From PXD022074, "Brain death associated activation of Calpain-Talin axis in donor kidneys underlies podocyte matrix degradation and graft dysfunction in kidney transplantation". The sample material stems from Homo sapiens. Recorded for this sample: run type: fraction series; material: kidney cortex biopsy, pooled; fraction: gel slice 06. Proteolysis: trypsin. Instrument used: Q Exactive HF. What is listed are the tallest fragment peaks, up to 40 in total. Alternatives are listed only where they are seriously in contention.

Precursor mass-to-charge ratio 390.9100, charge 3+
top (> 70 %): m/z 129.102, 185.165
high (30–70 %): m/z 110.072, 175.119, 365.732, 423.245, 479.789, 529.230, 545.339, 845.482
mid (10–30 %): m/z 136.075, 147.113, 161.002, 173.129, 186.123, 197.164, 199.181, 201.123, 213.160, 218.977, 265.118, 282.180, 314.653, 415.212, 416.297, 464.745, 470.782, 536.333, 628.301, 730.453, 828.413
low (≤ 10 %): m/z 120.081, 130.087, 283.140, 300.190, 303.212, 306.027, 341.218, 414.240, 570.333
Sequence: VLLDGKEIKR
P(correct): 99%
Modified residues: none | Precursor error: -4.3 ppm | Share of listed intensity explained: 52% | Source protein: ATP-dependent translocase ABCB1 (ABCB1, P08183) | Residues whose order the peaks leave open: G5-K6
Explained peaks: 175.119 y1, 185.165 a2, 186.123 internal-GK, 213.160 b2, 303.212 y2, 365.732 y6^2, 414.240 y7-H2O^2, 416.297 y3, 423.245 y7^2, 470.782 y8-H2O^2, 479.789 y8^2, 536.333 y9^2, 545.339 y4, 730.453 y6, 845.482 y7